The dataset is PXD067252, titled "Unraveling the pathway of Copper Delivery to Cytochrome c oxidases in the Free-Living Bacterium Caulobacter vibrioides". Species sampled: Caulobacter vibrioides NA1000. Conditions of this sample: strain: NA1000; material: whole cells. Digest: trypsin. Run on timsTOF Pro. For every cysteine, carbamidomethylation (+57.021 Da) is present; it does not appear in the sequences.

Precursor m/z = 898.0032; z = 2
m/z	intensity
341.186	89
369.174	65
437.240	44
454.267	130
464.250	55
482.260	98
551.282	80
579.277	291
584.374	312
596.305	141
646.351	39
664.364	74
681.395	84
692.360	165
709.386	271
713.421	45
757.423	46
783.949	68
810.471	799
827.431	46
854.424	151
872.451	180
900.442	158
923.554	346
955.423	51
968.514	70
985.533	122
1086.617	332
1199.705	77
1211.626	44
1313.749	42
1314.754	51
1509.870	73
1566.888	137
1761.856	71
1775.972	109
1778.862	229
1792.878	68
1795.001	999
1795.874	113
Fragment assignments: int(DGPV) = 369.174, int(LPEP) = 437.240, a5 = 454.267, b5-H2O = 464.250, b5 = 482.260, b6-NH3 = 579.277, y5 = 584.374, b6 = 596.305, int(PEPLQV) = 664.364, a7 = 681.395, b7-NH3 = 692.360, b7 = 709.386, y6 = 713.421, y14++ = 783.949, y7 = 810.471, b8 = 872.451, y8 = 923.554, b9-NH3 = 968.514, b9 = 985.533, y9 = 1086.617, y10 = 1199.705, b11 = 1211.626, y11 = 1313.749, y11 iso1 = 1314.754, y13 = 1509.870, y14 = 1566.888, precursor = 1795.001
Plausible peptides:
* LDGPVNLYLPEPLQVK [very high]
Explained intensity: 80%; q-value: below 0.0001; From protein: Penicillin-binding protein (CCNA_02190, A0A0H3CA22); Position in protein: 178-193; Taxon: Caulobacter vibrioides; Precursor neutral mass: 1793.992 Da; Stretches of unproven order: L1-D2, P4-V5, P12-K16